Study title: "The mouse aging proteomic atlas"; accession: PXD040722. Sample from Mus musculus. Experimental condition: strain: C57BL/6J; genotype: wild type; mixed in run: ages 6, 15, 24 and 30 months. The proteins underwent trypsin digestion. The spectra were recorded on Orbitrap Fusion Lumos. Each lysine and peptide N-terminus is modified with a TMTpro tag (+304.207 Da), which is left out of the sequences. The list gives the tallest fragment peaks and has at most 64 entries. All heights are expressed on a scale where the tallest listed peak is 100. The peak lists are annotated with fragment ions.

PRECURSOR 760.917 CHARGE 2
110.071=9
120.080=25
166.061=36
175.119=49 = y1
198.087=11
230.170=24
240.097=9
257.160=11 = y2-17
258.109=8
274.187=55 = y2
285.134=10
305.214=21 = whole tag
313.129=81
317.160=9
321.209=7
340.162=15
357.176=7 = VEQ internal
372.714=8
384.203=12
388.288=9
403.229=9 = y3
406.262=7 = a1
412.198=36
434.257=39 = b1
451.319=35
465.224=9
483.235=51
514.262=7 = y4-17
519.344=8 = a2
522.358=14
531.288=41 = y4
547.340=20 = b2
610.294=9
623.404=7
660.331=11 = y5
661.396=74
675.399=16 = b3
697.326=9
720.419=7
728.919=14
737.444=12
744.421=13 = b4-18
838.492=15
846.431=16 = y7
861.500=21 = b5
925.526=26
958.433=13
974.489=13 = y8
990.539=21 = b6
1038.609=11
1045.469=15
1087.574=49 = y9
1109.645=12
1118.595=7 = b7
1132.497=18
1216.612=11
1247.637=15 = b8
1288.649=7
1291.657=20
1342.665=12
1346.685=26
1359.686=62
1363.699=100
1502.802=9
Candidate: ELQSVEQEVR [99%]
Chemical formula: C58[13C]7H110N16[15N]2O23 | Calculated monoisotopic mass: 1519.8167 Da | From protein: FAST kinase domain-containing protein 4 (Tbrg4, Q91YM4) | Taxon: Mus musculus | Order not fixed by the main ion series: S4-V5